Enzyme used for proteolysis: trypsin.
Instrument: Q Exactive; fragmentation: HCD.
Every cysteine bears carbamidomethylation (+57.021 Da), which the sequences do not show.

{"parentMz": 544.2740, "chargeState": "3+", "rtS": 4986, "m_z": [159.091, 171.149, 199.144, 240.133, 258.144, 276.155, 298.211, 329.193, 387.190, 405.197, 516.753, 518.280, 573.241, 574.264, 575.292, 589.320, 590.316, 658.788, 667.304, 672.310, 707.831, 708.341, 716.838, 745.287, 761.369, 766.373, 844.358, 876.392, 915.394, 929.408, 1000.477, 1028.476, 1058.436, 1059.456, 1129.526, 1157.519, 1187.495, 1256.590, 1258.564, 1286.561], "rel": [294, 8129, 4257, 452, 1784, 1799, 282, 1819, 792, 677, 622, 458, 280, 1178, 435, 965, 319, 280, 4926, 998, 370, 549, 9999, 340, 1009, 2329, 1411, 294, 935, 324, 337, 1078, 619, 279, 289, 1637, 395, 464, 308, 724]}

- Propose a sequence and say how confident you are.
  VVVWDRDGDALEEK [0.99]

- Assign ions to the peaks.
  276.16 [y2], 405.20 [y3], 518.28 [y4], 589.32 [y5], 761.37 [y7], 876.39 [y8], 516.75 [y9++], 574.26 [y10++], 667.30 [y11++], 716.84 [y12++], 766.37 [y13++], 199.14 [b2], 298.21 [b3], 258.14 [y2-H2O], 387.19 [y3-H2O], 658.79 [y11-NH3++], 707.83 [y12-H2O++], 171.15 [a2], 573.24 [internal WDRD], 159.09 [immonium W]

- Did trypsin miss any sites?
  1 (after R6).

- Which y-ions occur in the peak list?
  y2, y3, y4, y5, y7, y8, y9, y10, y11, y12 and y13.

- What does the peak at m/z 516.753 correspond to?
  The signal at m/z 516.753 is annotated y9++: the last 9 residues (RDGDALEEK), charge 2+.